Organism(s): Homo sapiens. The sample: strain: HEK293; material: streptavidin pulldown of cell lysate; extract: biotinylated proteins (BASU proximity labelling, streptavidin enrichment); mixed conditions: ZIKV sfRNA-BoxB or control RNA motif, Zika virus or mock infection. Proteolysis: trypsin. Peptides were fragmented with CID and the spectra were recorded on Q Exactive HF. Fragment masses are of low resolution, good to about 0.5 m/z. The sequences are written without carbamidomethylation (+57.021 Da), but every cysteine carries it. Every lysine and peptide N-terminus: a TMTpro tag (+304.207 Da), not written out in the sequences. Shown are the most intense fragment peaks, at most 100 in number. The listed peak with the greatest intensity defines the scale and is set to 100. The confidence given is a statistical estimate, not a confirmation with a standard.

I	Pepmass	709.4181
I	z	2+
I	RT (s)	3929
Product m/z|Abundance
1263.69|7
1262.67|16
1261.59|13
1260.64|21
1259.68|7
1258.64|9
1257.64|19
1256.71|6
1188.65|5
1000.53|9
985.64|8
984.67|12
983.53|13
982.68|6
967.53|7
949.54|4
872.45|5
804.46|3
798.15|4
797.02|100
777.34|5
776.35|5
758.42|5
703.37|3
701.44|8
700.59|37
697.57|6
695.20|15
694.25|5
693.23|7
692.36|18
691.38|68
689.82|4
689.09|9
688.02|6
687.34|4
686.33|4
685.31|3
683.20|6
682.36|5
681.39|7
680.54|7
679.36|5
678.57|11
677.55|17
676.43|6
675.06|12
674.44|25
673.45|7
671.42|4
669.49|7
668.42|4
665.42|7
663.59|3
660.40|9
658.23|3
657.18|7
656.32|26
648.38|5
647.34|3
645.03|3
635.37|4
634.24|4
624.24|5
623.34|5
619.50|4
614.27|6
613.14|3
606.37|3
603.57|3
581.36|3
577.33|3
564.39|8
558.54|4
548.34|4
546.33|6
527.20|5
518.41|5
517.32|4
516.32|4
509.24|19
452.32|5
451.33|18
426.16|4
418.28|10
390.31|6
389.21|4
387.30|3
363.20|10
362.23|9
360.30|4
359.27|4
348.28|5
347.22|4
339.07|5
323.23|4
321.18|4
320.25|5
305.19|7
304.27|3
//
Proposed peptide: IQNGSYK (prob. 90%)
PTMs: only the fixed ones
Molecular formula: C51[13C]14H106N12[15N]4O18
Monoisotopic mass: 1416.8222 Da
Matched intensity: 17%
Bond coverage: 5 of 6
Source protein: Protein polybromo-1 (PBRM1, Q86U86)
Position in protein: 237-243
Protein's organism: Homo sapiens
Measured neutral mass: 1416.822 Da
Order not fixed by the main ion series: G4-S5
Peak identities: y1 = 451.33, y2 = 614.27, y4 = 758.42, y5 = 872.45, y6 = 1000.53, b1 = 418.28, b2 = 546.33, b3 = 660.40, b5 = 804.46, b6 = 967.53, y6-NH3 = 983.53, b6-H2O = 949.54, a1 = 390.31, a2 = 518.41, parent-H2O++ = 700.59, y1 iso1 = 452.32